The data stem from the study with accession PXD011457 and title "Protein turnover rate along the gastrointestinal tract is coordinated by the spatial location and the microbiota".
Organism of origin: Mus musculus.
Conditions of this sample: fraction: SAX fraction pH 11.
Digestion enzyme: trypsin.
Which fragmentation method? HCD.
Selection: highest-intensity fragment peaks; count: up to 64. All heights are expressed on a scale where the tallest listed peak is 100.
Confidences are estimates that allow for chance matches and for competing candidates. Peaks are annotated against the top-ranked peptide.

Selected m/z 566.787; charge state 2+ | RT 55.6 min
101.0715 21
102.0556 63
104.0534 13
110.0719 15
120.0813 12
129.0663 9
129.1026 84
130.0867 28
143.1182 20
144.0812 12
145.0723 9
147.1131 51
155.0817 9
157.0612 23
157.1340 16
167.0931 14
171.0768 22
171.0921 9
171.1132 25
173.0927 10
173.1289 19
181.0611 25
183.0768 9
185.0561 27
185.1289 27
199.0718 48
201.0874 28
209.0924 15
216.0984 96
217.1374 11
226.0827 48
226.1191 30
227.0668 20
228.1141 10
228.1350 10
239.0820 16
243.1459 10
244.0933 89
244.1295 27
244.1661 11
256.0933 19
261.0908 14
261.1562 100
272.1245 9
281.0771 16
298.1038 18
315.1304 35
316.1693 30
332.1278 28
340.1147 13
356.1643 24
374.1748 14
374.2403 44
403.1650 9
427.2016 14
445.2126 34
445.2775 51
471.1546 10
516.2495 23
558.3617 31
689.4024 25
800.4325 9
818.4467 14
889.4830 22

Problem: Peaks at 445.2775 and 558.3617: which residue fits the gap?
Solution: The peaks are 113.0842 apart, matching leucine or isoleucine (L/I) with residue mass 113.0841.

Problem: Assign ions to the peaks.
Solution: 147.1131 is y1, 261.1562 is y2, 374.2403 is y3, 445.2775 is y4, 558.3617 is y5, 689.4024 is y6, 818.4467 is y7, 889.4830 is y8, 244.0933 is b2, 315.1304 is b3, 129.1026 is y1-H2O, 130.0867 is y1-NH3, 243.1459 is y2-H2O, 244.1295 is y2-NH3, 800.4325 is y7-H2O, 226.0827 is b2-H2O, 227.0668 is b2-NH3, 298.1038 is b3-NH3, 216.0984 is a2, 157.1340 is int(LA-CO), 173.0927 is int(EA-CO), 183.0768 is int(EA-H2O), 185.1289 is int(LA), 201.0874 is int(EA), 228.1350 is int(IN), 261.0908 is int(EM), 316.1693 is int(MLA), 332.1278 is int(AEM), 356.1643 is int(EML-H2O), 374.1748 is int(EML), 445.2126 is int(AEML), 102.0556 is imm E, 104.0534 is imm M

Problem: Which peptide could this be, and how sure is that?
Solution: NEAEMLAINK
Match confidence: very strong